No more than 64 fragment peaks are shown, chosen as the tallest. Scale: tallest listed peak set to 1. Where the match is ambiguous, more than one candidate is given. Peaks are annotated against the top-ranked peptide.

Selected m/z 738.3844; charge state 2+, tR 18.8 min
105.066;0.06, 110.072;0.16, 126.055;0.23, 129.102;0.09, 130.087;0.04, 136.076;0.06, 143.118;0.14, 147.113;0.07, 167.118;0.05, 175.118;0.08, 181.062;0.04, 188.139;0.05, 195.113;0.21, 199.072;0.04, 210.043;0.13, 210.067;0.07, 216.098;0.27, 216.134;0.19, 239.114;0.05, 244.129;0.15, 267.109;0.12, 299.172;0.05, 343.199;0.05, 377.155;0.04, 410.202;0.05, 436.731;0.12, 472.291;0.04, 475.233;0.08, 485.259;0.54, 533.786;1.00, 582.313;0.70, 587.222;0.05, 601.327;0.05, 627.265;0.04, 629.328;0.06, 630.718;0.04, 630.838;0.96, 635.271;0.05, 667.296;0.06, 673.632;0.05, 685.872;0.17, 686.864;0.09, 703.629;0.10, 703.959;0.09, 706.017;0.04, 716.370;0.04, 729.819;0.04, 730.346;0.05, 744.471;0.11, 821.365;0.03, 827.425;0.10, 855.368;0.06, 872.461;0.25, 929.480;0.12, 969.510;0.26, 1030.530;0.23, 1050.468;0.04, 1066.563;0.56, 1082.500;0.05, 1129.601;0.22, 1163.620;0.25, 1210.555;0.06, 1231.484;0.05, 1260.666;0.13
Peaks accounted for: {"167.118": "internal-PP-28", "175.118": "y1", "195.113": "internal-PP", "199.072": "b2-17", "216.098": "b2", "410.202": "b4", "436.731": "y9^2", "485.259": "y10^2", "533.786": "y11^2", "582.313": "y12^2", "630.838": "y13^2", "872.461": "y9", "969.510": "y10", "1066.563": "y11", "1163.620": "y12", "1260.666": "y13"}
ID: SQPPPPPAAAQGTTR
P(correct): 90%
Alternatives: none close
Formula: C63H102N20O21 | Calculated monoisotopic mass: 1474.7528 Da | Precursor error: +1.0 ppm | Explained intensity: 58% | Bonds covered: 6 of 14 | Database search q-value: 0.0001 | Taxon: Toxoplasma gondii | Stretches of unproven order: S1-Q2, P7-T14
Likely co-fragmented peptide: HEQNIDC[+57.0215]GGGYVK, 2+, precursor 738.83. Ions: y1 147.113, b2 267.109, y8 855.368, y10 1082.500, y11 1210.555, b11 1231.484

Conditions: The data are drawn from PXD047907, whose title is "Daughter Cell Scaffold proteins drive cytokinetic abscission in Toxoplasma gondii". Origin (species): Toxoplasma gondii GT1. The digestion used trypsin. Instrument of acquisition: Q Exactive.